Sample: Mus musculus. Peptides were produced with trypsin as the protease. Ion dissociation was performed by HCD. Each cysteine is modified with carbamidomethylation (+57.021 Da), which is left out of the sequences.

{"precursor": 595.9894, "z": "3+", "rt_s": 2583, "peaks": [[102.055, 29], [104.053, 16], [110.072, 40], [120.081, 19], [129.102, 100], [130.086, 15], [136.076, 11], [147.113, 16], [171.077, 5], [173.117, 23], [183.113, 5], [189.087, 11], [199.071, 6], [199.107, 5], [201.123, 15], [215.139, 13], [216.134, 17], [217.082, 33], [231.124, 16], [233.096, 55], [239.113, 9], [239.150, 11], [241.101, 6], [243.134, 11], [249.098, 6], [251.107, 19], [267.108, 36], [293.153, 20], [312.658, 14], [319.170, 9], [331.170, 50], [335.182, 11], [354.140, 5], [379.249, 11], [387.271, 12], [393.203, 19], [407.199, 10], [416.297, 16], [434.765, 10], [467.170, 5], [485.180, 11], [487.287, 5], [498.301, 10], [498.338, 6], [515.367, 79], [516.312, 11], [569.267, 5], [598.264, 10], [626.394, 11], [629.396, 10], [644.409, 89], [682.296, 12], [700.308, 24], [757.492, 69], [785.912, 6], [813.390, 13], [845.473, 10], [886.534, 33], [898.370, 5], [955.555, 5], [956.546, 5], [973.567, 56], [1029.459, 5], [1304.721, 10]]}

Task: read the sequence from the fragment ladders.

The precursor, m/z 595.9894 with charge state 3+, has neutral mass 1784.946 Da.

y series (read from the C-terminus; start 19.018, water plus a proton):
y1 147.113: +128.095 = K
y3 416.297: +269.184 = a gap consistent with L/I + R
y4 515.367: +99.070 = V
y5 644.409: +129.042 = E
y6 757.492: +113.083 = L/I
y7 886.534: +129.042 = E
y8 973.567: +87.033 = S
y 1304.721: +331.154 = an open gap
Gap from the last y ion to MH+: 481.23 = an open gap

In the b series, reading runs from the N-terminus and begins at a proton (1.007):
b2 216.134: +215.127 = a gap consistent with K + S
b 569.267: +353.133 = an open gap
b 700.308: +131.041 = M
b 813.390: +113.082 = L/I
b 1029.459: +216.069 = a gap consistent with D + T, or E + S

Between the cleavages of b 216.134 and y 1304.721, by the precursor mass: 266.11 = a gap consistent with E + H
Between the cleavages of b 569.267 and y 1304.721, by the precursor mass: 87.03 = S

Reading, N- to C-terminus: {215.127}{266.11}SMLSELEV{269.184}K (unresolved stretches are given as masses). I and L are not distinguished.

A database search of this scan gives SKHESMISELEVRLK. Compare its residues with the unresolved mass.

Gap 215.127 -> SK (215.127)
Gap 266.11 -> HE (266.102)
Gap 269.184 -> RL (269.185)
Its calculated mass is 1784.945 Da, and the precursor gives 1784.946.

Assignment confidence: 99%
Ion assignments:
147.113: y1
416.297: y3
515.367: y4
644.409: y5
757.492: y6
379.249: y6++
886.534: y7
973.567: y8
487.287: y8++
1304.721: y11
785.912: y13++
216.134: b2
569.267: b5
700.308: b6
813.390: b7
407.199: b7++
1029.459: b9
129.102: y1-H2O
130.086: y1-NH3
498.338: y4-NH3
626.394: y5-H2O
434.765: y7-H2O++
955.555: y8-H2O
956.546: y8-NH3
199.107: b2-NH3
335.182: b3-H2O
682.296: b6-H2O
183.113: IS-H2O internal
189.087: ES-CO internal
199.071: ES-H2O internal
201.123: IS internal
215.139: EL-CO internal
217.082: ES internal
239.113: HE-CO internal
243.134: EL internal
249.098: HE-H2O internal
267.108: HE internal
354.140: HES internal
485.180: HESM internal
498.301: LEVR internal
102.055: immonium E
104.053: immonium M
110.072: immonium H